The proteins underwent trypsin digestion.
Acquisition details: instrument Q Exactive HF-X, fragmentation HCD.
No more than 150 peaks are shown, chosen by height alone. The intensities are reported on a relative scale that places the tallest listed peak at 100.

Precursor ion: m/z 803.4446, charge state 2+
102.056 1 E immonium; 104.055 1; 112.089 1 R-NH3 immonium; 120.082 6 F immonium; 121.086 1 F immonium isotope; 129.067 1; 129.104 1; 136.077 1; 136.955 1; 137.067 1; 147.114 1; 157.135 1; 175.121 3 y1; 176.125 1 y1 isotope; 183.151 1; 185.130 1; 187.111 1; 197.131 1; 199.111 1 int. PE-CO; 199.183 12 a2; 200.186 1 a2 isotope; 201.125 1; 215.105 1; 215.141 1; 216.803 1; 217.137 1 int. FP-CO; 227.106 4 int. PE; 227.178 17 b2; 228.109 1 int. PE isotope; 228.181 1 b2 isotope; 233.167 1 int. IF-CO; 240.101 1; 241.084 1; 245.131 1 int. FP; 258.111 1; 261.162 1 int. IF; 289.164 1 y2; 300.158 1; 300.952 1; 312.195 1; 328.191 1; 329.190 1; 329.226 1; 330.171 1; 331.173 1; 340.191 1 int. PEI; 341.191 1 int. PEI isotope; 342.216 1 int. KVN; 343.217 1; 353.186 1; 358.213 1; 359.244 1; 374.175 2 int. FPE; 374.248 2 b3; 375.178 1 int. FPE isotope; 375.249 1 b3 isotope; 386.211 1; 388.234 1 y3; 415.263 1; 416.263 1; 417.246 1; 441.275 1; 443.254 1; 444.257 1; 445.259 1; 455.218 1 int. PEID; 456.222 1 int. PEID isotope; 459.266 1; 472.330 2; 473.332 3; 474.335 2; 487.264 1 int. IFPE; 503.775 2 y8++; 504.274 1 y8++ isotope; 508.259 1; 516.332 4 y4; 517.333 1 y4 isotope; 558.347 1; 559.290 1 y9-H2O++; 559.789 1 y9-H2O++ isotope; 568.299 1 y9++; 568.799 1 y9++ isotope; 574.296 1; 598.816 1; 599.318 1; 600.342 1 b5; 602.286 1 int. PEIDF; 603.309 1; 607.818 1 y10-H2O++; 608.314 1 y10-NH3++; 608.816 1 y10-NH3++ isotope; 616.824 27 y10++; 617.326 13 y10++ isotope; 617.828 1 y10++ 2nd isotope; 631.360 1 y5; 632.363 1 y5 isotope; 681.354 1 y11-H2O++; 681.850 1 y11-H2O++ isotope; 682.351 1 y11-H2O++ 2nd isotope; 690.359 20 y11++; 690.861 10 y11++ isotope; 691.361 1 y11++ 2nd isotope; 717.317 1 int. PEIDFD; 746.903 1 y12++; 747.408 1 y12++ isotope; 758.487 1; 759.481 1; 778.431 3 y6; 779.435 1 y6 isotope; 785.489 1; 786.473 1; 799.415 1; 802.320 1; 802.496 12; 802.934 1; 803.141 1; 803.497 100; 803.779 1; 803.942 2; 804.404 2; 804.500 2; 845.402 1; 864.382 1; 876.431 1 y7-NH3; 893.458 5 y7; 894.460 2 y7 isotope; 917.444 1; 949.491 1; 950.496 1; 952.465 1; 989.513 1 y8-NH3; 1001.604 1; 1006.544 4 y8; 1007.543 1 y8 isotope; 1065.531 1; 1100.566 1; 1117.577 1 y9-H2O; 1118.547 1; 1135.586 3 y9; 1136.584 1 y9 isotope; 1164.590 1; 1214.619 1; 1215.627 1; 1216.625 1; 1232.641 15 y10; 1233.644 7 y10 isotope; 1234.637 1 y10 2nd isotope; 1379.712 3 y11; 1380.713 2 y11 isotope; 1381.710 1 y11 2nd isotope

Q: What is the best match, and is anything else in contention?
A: LIFPEIDFDKVNR
Estimated probability: 0.99
Could also be: none in contention

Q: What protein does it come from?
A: Large ribosomal subunit protein uL5 (rplE, A0AB35G0G1, Leuconostoc gelidum), residues 137 to 149.

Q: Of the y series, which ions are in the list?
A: y1, y2, y3, y4, y5, y6, y7, y8, y9, y10, y11 and y12.